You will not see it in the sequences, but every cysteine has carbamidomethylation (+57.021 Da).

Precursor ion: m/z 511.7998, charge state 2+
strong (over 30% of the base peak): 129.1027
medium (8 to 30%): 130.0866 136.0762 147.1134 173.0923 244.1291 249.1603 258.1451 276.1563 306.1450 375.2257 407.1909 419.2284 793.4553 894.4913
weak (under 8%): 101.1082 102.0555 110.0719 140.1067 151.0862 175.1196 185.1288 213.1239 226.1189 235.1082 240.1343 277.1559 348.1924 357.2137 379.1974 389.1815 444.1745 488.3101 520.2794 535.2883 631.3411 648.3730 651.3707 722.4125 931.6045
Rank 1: KTAAYIVEK
Confidence: 0.99
Mods: none
Calculated monoisotopic mass: 1021.5808 Da
Cleavages seen: 8 of 8
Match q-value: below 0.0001
Protein: Maltose/maltodextrin transport system permease protein (HMPREF9195_02127, A0AA87NQ75)
Location: 126-134
Precursor neutral mass: 1021.585 Da
Labelled peaks:
y1-H2O	129.10
Imm-Y	136.08
y3	375.23
y1-NH3	130.09
y1	147.11
y2-H2O	258.15
int AAY	306.15
int TAA	244.13
y8	894.49
y2	276.16
y7	793.46
int TAAY	407.19
int YI-CO	249.16
int AAYI	419.23
int TA	173.09
int AY	235.11
y5	651.37
a1	101.11
int YI	277.16
y6	722.41
y4	488.31
b6	648.37
Imm-E	102.06
b5	535.29
int TAA-H2O	226.12
b2-NH3	213.12
int AYI	348.19
y3-H2O	357.21
b6-NH3	631.34

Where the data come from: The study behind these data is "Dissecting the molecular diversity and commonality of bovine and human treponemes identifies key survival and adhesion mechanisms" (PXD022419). Recorded for this sample: material: cell pellet. Peptides were produced with trypsin as the protease. MS instrument: Q Exactive.